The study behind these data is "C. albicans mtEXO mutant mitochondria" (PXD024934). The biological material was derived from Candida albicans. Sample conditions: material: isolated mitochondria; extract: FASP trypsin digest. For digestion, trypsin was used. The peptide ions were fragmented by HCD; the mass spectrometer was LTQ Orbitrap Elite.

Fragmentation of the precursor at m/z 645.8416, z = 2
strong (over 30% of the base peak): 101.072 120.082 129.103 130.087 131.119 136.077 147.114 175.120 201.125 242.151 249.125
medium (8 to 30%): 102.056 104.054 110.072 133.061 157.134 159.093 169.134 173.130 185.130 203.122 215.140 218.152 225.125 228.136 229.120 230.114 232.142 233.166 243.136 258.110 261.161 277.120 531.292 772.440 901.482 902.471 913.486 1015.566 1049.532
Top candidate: EFLEQIALDGR (confidence 0.90) / IQFGGDEVVQAK (confidence 0.10)
Modified residues: none | Formula: C57H91N15O19 | Calculated mass: 1289.6616 Da | Backbone bonds with an ion: 6 of 10 | Observed mass: 1289.669 Da | Order taken from the database: E1-F2, Q5-I6, A7-D9
Peak identities, taking the likeliest candidate: 101.07 = immonium Q, 102.06 = a1, 120.08 = immonium F, 175.12 = y1, 232.14 = y2, 249.13 = a2, 277.12 = b2, 531.29 = y5, 772.44 = y7, 901.48 = y8